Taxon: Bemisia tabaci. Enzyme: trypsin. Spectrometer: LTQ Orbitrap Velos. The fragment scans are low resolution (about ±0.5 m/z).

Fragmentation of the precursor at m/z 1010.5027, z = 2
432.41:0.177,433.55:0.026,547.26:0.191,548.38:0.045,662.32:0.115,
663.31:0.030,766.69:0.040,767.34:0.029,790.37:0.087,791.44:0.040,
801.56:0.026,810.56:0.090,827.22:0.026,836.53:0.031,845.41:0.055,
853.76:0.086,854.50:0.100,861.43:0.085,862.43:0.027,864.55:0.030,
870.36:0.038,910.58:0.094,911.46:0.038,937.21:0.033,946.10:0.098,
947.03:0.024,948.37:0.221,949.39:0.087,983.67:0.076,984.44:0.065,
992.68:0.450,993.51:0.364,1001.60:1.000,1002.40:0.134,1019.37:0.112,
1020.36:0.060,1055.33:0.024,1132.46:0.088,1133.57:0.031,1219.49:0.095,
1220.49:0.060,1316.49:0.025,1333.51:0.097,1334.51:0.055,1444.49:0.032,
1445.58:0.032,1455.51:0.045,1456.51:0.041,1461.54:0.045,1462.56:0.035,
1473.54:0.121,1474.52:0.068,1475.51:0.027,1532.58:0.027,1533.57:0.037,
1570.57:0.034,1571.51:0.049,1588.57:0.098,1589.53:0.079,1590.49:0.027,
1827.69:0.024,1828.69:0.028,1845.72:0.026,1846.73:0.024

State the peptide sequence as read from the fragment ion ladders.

In neutral form, the 2+ precursor at m/z 1010.5027 has a mass of 2018.991 Da.

y series, read from the C-terminus, beginning at water plus a proton (19.018):
y? 432.41: +413.39 = residues left unassigned
y? 547.26: +114.85 = D
y? 662.32: +115.06 = D
y? 790.37: +128.05 = K/Q
y? 861.43: +71.06 = A
y? 948.37: +86.94 = S
y? 1019.37: +71.00 = A
y? 1132.46: +113.09 = L/I
y? 1219.49: +87.03 = S
y? 1333.51: +114.02 = N
y? 1461.54: +128.03 = K/Q
y? 1532.58: +71.04 = A
Last y ion to whole peptide (MH+): 487.42 = residues left unassigned

b ladder, read from the N-terminal end, beginning with a proton (1.007):
b? 1473.54: +1472.53 = residues left unassigned
b? 1588.57: +115.03 = D
b? 1845.72: +257.15 = a gap that fits A + W, or E + K/Q, or R + T (order open)
From the final b ion to the full peptide (MH+, water subtracted): 156.27 = R

These singly charged ions give only part of the sequence: (487.42 Da)A(K/Q)NSLASA(K/Q)DD(257.15 Da)R. Any L could be I.

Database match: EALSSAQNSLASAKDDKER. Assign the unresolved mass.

- EALSS: calculated 487.228, observed 487.42
- KE: calculated 257.138, observed 257.15
Whole peptide: calculated 2018.987 Da, measured 2018.991.

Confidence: firm, 99%
Fragment matches: y3 = 432.41 | y3 13C = 433.55 | y4 = 547.26 | y4 13C = 548.38 | y5 = 662.32 | y5 13C = 663.31 | y6 = 790.37 | y6 13C = 791.44 | y15 2+ = 810.56 | y16 2+ = 853.76 | y7 = 861.43 | y7 13C = 862.43 | b9-H2O = 870.36 | y17 2+ = 910.58 | y18 2+ = 946.10 | y8 = 948.37 | y8 13C = 949.39 | parent-H2O 2+ = 1001.60 | y9 = 1019.37 | y9 13C = 1020.36 | b11-NH3 = 1055.33 | y10 = 1132.46 | y10 13C = 1133.57 | y11 = 1219.49 | y11 13C = 1220.49 | y12-NH3 = 1316.49 | y12 = 1333.51 | y12 13C = 1334.51 | y13-NH3 = 1444.49 | b15-H2O = 1455.51 | y13 = 1461.54 | y13 13C = 1462.56 | b15 = 1473.54 | b15 13C = 1474.52 | y14 = 1532.58 | b16-H2O = 1570.57 | b16-NH3 = 1571.51 | b16 = 1588.57 | b16 13C = 1589.53 | b18-H2O = 1827.69 | b18 = 1845.72 | b18 13C = 1846.73